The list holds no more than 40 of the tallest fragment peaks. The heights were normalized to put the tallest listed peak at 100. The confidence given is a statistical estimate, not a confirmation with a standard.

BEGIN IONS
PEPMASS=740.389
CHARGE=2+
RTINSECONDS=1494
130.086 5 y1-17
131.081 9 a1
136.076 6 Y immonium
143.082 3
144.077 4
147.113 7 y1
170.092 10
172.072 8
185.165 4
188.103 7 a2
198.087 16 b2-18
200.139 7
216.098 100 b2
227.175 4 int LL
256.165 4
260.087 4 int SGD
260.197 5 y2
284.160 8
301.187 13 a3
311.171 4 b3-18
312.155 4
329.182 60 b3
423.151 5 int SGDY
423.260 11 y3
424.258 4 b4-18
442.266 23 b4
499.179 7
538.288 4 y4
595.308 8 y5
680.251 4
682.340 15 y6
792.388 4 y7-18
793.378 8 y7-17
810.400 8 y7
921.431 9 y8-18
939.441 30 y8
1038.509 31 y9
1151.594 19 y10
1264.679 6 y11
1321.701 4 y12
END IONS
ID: [Carbamidomethyl]-TGLLVEQSGDYIK (prob. 85%)
PTMs: carbamidomethylation on the N-terminus
Elemental formula: C65H106N16O23
Theoretical neutral mass: 1478.7617 Da
Matched intensity: 87%
Bond coverage: 12 of 12
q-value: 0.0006
Neutral mass: 1478.763 Da

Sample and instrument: The sample was sourced from Homo sapiens. Sample details: material: sputum. The proteins underwent trypsin digestion. Mass spectrometer used: Q Exactive HF.